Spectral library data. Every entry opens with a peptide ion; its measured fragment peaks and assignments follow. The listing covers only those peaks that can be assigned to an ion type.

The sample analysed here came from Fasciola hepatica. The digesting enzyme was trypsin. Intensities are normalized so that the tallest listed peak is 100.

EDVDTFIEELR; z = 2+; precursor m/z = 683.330
217.084:11% <a2>
227.064:14% <b2-H2O>
288.204:16% <y2>
326.139:17% <b3-H2O>
417.246:25% <y3>
459.167:14% <b4>
528.270:11% <y4-H2O>
542.207:17% <b5-H2O>
546.279:76% <y4>
659.375:75% <y5>
689.282:14% <b6-H2O>
806.444:78% <y6>
907.482:63% <y7>
949.408:14% <b8>
1004.492:28% <y8-H2O>
1022.513:100% <y8>
1121.599:40% <y9>
1236.617:5% <y10>
ID confidence: 99%

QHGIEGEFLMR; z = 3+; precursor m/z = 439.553
102.055:6% <immonium E>
120.080:16% <immonium F>
175.117:5% <y1>
187.069:5% <int(EG)>
248.115:3% <b2-H2O>
249.095:5% <b2-NH3>
266.123:3% <b2>
283.140:2% <b5++>
283.658:11% <y4++>
289.135:4% <y2-NH3>
306.158:48% <y2>
323.146:4% <b3>
334.140:2% <int(GEF)>
367.165:4% <b7-H2O++>
418.218:4% <b4-H2O>
419.208:7% <b4-NH3>
419.243:71% <y3>
433.548:2% <prec-H2O+++>
436.231:12% <b4>
449.703:5% <b8++>
547.261:5% <b5-H2O>
548.239:9% <b5-NH3>
565.271:14% <b5>
566.309:100% <y4>
604.276:4% <b6-H2O>
605.268:6% <b6-NH3>
622.292:13% <b6>
677.351:3% <y5-H2O>
695.358:6% <y5>
723.340:6% <a7>
733.321:27% <b7-H2O>
734.368:5% <y6-H2O>
751.330:6% <b7>
752.364:15% <y6>
870.408:4% <a8>
880.386:6% <b8-H2O>
881.413:2% <y7>
898.404:12% <b8>
ID confidence: 99%